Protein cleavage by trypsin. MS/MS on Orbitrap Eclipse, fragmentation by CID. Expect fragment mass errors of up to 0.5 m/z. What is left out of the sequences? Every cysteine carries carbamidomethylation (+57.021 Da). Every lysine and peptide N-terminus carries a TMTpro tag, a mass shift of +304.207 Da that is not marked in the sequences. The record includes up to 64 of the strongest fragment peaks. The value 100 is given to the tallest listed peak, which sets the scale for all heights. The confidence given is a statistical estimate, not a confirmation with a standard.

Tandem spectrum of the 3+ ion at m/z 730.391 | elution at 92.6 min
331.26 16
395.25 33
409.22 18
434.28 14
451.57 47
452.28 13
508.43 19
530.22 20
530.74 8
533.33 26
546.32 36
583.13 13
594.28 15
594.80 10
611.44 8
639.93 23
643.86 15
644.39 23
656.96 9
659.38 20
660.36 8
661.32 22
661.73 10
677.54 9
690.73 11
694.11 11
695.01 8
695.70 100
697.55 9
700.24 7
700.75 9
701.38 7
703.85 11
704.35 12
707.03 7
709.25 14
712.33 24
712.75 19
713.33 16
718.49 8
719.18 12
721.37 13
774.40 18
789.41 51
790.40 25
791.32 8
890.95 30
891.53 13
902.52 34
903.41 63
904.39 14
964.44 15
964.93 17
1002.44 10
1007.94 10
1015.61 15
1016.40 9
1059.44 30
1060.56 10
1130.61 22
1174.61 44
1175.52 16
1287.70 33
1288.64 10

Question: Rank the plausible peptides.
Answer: {"EVQQILDGVEDIHFSR": "firm"}

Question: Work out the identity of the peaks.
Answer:
- y(7), 903.41
- b(4), 789.41
- y(10), 1174.61
- y(4), 546.32
- b(5), 902.52
- b(4)++, 395.25
- y(11), 1287.70
- y(9), 1059.44
- b(13)++, 890.95
- b(2), 533.33
- b(4) iso1, 790.40
- b(7), 1130.61
- b(3), 661.32
- y(5), 659.38
- y(9)++, 530.22
- y(6), 774.40
- y(3), 409.22
- y(10) iso1, 1175.52
- b(6), 1015.61
- b(14)++, 964.44
- b(8)++, 594.28
- b(9)++, 643.86
- b(1), 434.28
- y(7) iso1, 904.39
- b(15)++, 1007.94
- y(8), 1002.44
- y(9) iso1, 1060.56
- y(11) iso1, 1288.64
- y(12)++, 700.75
- y(5) iso1, 660.36

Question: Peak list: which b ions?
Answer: b1, b2, b3, b4, b5, b6, b7, b8, b9, b13, b14 and b15.